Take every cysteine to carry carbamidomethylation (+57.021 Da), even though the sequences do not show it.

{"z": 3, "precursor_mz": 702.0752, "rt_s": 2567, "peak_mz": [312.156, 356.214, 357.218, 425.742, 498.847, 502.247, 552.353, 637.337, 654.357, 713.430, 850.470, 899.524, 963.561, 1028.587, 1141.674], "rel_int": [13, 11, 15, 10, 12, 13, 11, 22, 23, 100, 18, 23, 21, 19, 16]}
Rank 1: QAVAANVPVLLESVPSLLGAR
How sure: toss-up
Not ruled out: QAVAANVPVLLESVPSILGAR [toss-up]
Observed mass: 2103.204 Da
Ions assigned, taking the likeliest candidate:
- 713.430: y(7)
- 899.524: y(9)
- 654.357: b(7)
- 637.337: b(7)-NH3
- 963.561: b(10)
- 1028.587: y(10)
- 850.470: b(9)
- 1141.674: y(11)
- 357.218: y(7)++

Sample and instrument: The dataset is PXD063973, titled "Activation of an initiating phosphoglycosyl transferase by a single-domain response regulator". The sample was taken from Myxococcus xanthus DK 1622. The protease used was trypsin. These are HCD spectra acquired on Orbitrap Exploris 480.